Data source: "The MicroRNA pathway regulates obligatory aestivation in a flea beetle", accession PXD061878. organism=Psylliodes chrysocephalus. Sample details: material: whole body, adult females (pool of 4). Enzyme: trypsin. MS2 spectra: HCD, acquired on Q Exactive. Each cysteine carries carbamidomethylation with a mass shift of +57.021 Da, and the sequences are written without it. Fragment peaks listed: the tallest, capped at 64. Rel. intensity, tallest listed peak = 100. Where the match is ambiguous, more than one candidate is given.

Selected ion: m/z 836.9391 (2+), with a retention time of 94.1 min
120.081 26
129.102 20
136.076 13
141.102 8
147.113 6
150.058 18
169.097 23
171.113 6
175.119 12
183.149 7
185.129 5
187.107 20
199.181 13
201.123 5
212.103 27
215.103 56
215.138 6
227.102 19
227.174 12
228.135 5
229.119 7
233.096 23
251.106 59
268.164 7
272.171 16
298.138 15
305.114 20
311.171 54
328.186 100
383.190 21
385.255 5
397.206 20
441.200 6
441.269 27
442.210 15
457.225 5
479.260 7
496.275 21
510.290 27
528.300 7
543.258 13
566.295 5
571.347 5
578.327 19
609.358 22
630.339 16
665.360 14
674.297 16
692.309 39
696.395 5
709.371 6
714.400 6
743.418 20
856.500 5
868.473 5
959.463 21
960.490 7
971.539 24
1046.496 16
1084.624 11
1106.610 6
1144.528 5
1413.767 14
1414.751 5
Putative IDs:
#1 DVLLSVSPGLPNVMTM (99%)
Mods: none; Monoisotopic mass: 1671.8576 Da; Intensity explained: 60%; Backbone bonds with an ion: 10 of 15; Source protein: (S)-3-amino-2-methylpropionate transaminase (PSYICH_LOCUS11877, A0A9P0D638); Protein's organism: Psylliodes chrysocephalus; Termini: one end was not made by the enzyme; Residues whose order the peaks leave open: D1-V2, P8-G9, P11-M14
Marked peaks: {"y1": 150.058, "int. GL": 171.113, "a2": 187.107, "int. LL-CO": 199.181, "int. LS": 201.123, "int. PN": 212.103, "b2": 215.103, "int. LL": 227.174, "y2-H2O": 233.096, "y2": 251.106, "int. PGL": 268.164, "int. PNV": 311.171, "b3": 328.186, "b4": 441.269, "int. PNVM": 442.210, "int. PGLPN": 479.260, "b5-H2O": 510.290, "b5": 528.300, "int. PNVMT": 543.258, "int. PGLPNV": 578.327, "b6-H2O": 609.358, "y6-H2O": 674.297, "y6": 692.309, "b7-H2O": 696.395, "b7": 714.400, "b9": 868.473, "y9": 959.463, "y10": 1046.496}